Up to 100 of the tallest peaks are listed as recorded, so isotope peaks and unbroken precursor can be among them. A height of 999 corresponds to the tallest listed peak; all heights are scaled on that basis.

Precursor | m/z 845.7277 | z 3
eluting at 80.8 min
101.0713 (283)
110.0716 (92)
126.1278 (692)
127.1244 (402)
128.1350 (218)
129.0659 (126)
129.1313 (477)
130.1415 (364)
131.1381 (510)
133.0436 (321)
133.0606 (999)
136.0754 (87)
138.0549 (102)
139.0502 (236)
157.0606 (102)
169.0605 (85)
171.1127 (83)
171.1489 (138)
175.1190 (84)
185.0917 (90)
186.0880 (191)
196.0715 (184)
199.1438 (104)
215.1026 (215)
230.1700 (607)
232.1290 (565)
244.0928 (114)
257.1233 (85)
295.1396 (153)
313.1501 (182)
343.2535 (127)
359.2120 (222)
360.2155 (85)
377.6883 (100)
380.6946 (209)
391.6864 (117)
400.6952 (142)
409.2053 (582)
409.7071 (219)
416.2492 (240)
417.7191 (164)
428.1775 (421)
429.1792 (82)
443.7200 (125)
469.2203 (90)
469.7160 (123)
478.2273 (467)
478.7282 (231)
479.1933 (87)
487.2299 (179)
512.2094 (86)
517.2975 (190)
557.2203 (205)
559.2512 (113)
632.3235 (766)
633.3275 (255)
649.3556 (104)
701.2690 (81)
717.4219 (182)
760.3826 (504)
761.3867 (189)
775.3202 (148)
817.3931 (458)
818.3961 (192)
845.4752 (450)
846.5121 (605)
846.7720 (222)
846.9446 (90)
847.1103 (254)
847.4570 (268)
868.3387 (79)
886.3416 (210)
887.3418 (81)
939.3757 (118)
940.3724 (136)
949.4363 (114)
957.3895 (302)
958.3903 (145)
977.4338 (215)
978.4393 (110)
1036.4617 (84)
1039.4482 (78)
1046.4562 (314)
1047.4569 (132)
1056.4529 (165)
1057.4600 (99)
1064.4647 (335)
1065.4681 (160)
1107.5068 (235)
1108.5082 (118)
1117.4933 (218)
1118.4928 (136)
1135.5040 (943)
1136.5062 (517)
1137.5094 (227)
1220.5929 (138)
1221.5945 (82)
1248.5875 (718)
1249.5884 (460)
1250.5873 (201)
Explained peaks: 133.0606 [y1 +N]; 232.1290 [y2 +V]; 416.2492 [b1 +(tmt)-W]; 517.2975 [b2 +T]; 632.3235 [b3 +D]; 760.3826 [b4 +Q]; 977.4338 [b6 +GC(cam)]; 1064.4647 [b7 +S]; 1135.5040 [b8 +A]; 1248.5875 [b9 +L]; 215.1026 [y2-NH3]; 1046.4562 [b7-H2O]; 1117.4933 [b8-H2O]; 949.4363 [a6]; 1107.5068 [a8]; 1220.5929 [a9]; 257.1233 [GQA internal]; 295.1396 [PSQ-H2O internal]; 313.1501 [PSQ internal]; 428.1775 [PSQD internal]; 557.2203 [PSQDE internal]; 101.0713 [immonium Q]; 133.0436 [immonium C(cam)]; 230.1700 [tag ion]; 126.1278 [reporter ion]; 127.1244 [reporter ion]; 128.1350 [reporter ion]; 129.1313 [reporter ion]; 130.1415 [reporter ion]; 131.1381 [reporter ion]; 429.1792 [PSQD internal iso1]; 633.3275 [b3 iso1]; 761.3867 [b4 iso1]; 978.4393 [b6 iso1]; 1047.4569 [b7-H2O iso1]; 1065.4681 [b7 iso1]; 1108.5082 [a8 iso1]; 1118.4928 [b8-H2O iso1]; 1136.5062 [b8 iso1]; 1137.5094 [b8 iso2]; 1221.5945 [a9 iso1]; 1249.5884 [b9 iso1]; 1250.5873 [b9 iso2]
First choice: (tmt)-WTDQGC(cam)SALPSQDEGSGQAVVN
Estimated probability: 0.99
Alternative assignments: none
PTMs: a TMT 6/10/11-plex tag on the N-terminus and carbamidomethylation on C6
Molecular formula: C102[13C]4H164N29[15N]O40S
Precursor mass error: +2.6 ppm
Share of listed intensity explained: 59%
Backbone bonds with an ion: 10 of 21
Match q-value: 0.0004
Protein match: Polymeric immunoglobulin receptor (PIGR, A0A9L0T780)
Position in protein: 600-621
Protein's organism: Equus caballus
Peptide ends: one end was not made by the enzyme
Order taken from the database: G5-C6, P10-V20

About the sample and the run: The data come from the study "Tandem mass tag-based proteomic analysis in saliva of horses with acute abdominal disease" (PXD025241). The specimen is from Equus caballus. Recorded for this sample: material: saliva; mixed conditions: acute abdominal disease and healthy horses with pooled internal standard. The proteins were cleaved with trypsin. The instrument in this experiment was Q Exactive Plus.